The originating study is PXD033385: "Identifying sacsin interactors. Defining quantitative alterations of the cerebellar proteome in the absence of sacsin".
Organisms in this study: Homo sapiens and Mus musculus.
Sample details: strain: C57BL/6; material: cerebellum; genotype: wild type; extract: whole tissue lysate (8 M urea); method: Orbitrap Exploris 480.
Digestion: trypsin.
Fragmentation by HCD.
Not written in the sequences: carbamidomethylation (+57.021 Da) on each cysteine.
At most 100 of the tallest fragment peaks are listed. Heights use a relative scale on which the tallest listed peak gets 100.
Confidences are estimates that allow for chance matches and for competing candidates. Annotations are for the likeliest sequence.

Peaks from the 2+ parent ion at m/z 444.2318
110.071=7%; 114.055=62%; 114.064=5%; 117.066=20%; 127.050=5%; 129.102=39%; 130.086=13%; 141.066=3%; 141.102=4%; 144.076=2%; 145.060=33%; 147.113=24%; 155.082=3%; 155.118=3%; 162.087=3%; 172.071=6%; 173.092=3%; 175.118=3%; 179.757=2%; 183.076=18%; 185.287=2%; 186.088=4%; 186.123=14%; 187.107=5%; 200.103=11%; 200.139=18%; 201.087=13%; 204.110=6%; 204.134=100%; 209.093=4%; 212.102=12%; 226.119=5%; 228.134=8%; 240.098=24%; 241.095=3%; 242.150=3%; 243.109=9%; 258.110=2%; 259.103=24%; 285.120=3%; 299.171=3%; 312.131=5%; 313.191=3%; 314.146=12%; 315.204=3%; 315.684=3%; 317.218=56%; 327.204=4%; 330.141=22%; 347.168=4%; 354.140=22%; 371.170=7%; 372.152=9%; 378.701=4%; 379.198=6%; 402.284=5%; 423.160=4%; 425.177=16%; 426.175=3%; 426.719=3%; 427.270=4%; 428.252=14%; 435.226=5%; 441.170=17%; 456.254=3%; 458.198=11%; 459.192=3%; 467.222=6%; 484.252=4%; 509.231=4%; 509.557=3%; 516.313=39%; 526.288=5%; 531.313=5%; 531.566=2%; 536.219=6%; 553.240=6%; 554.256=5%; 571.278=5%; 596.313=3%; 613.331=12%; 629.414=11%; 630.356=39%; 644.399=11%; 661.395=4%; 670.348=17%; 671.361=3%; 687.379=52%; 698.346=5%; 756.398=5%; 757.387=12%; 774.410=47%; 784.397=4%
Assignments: y1+ +K 147.113, y2+ +G 204.134, y3+ +I 317.218, y5+ +AQ 516.313, y6+ +N 630.356, y6++ 315.684, y7+ +G 687.379, y8+ +S 774.410, b1+ +(+42.01)-A 114.055, b2+ +S 201.087, b3+ +G 258.110, b4+ +N 372.152, y1-H2O+ 129.102, y1-NH3+ 130.086, y2-H2O+ 186.123, y2-NH3+ 187.107, y4-NH3+ 428.252, y6-NH3+ 613.331, y7-NH3+ 670.348, y8-H2O+ 756.398, y8-NH3+ 757.387, y8-H2O++ 378.701, y8-NH3++ 379.198, b2-H2O+ 183.076, b3-H2O+ 240.098, b4-H2O+ 354.140, b5-H2O+ 425.177, b6-H2O+ 553.240, a2+ 173.092, parent-H2O++ 435.226, internal SG-CO 117.066, internal SG-H2O 127.050, internal GN-CO 144.076, internal SG 145.060, internal GN 172.071, internal NA 186.088, internal AQ 200.103, internal SGN-H2O 241.095, internal QI 242.150, internal GNA 243.109, internal SGN 259.103, internal QIG 299.171, internal NAQ 314.146, internal SGNA 330.141, internal GNAQ 371.170
Candidates:
1) (+42.01)-ASGNAQIGK: very strong, 99%
Mods: acetylation on the N-terminus
Chemical formula: C36H62N12O14
Theoretical neutral mass: 886.4508 Da
Mass error: -2.0 ppm
Matched intensity: 77%
Backbone bonds with an ion: 7 of 8
Protein match: Peroxiredoxin-2 (Prdx2, Q61171)
Protein's organism: Mus musculus
Neutral mass: 886.449 Da
Stretches of unproven order: A5-Q6